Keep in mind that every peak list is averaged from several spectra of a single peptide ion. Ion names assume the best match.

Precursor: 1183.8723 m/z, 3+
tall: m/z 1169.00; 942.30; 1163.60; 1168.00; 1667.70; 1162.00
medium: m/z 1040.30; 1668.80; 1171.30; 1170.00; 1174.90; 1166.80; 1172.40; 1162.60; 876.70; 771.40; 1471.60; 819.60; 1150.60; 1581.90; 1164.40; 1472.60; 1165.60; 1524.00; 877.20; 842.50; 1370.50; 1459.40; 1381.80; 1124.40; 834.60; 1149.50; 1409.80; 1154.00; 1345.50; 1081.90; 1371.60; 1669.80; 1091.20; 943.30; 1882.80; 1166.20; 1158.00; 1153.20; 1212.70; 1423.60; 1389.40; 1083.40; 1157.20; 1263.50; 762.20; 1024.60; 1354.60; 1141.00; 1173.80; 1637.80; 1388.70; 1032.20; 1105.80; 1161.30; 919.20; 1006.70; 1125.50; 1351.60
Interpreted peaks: y(8) = 1024.60, y(10) = 1370.50, y(11) = 1471.60, y(13) = 1667.70, y(13)^2+ = 834.60, b(9) = 1124.40, b(11) = 1423.60, b(12)^2+ = 762.20, b(13) = 1637.80, b(13)^2+ = 819.60, b(14)^2+ = 876.70, b(15) = 1882.80, b(15)^2+ = 942.30, b(17)^2+ = 1040.30, b(20)^2+ = 1263.50, b(21)^2+ = 1345.50, b(22)^2+ = 1409.80, b(23)^2+ = 1459.40, b(24)^2+ = 1524.00, b(9) isotope = 1125.50, y(10) isotope = 1371.60, y(11) isotope = 1472.60, y(13) isotope = 1668.80
Rank 1: SMLLNYQHHWIVDNMPVTWC(cam)YEVEDNQK (prob. 90%)
PTMs: carbamidomethylation on C20 | Backbone bonds with an ion: 13 of 27 | Protein match: Transmembrane 9 superfamily member 2 (Tm9sf2, Q66HG5) | Taxon: Rattus norvegicus | Order not fixed by the main ion series: S1-H9, W10-I11, P16-V17, W19-C20, D25-K28

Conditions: In terms of species, the sample is from Rattus norvegicus. Acquired with CID fragmentation. Expect fragment mass errors of up to 0.5 m/z.